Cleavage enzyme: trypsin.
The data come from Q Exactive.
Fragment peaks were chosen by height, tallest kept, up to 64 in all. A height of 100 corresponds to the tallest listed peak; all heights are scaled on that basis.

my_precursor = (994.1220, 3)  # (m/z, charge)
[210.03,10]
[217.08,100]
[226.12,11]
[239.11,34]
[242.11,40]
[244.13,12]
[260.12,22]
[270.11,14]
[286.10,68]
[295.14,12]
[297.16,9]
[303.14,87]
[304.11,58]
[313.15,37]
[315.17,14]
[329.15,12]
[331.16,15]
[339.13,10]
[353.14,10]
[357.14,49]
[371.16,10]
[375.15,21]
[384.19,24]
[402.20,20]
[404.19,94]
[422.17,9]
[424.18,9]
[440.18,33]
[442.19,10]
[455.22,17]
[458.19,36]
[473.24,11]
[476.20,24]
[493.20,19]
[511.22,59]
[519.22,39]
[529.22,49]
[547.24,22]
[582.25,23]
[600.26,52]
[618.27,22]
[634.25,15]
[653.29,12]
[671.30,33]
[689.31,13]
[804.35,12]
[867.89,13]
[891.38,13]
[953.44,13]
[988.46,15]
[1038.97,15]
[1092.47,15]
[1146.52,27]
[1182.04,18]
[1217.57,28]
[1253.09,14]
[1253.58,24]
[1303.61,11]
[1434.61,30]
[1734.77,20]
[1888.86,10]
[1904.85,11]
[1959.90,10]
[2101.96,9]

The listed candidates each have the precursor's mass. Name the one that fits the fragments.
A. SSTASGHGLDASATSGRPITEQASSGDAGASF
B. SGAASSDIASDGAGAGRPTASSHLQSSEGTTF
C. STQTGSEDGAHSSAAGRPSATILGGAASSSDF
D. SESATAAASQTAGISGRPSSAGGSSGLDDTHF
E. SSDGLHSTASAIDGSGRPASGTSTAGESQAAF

D fits best. Matched b and y fragment ions: 0 for A, 2 for B, 1 for C, 26 for D and 0 for E.

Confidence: 0.99
Peaks accounted for: 303.14 -> y2 | 404.19 -> y3 | 519.22 -> y4 | 634.25 -> y5 | 804.35 -> y7 | 891.38 -> y8 | 1092.47 -> y11 | 582.25 -> y12++ | 1434.61 -> y15 | 1734.77 -> y18 | 867.89 -> y18++ | 1904.85 -> y20 | 988.46 -> y21++ | 1038.97 -> y22++ | 1146.52 -> y24++ | 1182.04 -> y25++ | 1217.57 -> y26++ | 1253.09 -> y27++ | 1303.61 -> y28++ | 217.08 -> b2 | 304.11 -> b3 | 375.15 -> b4 | 476.20 -> b5 | 547.24 -> b6 | 618.27 -> b7 | 689.31 -> b8 | 286.10 -> b3-H2O | 357.14 -> b4-H2O | 458.19 -> b5-H2O | 529.22 -> b6-H2O | 600.26 -> b7-H2O | 671.30 -> b8-H2O | 226.12 -> internal ATA-H2O | 239.11 -> internal TH | 242.11 -> internal SAT-H2O | 244.13 -> internal ATA | 260.12 -> internal SAT | 315.17 -> internal ATAA | 331.16 -> internal SATA | 1253.58 -> y27++ iso1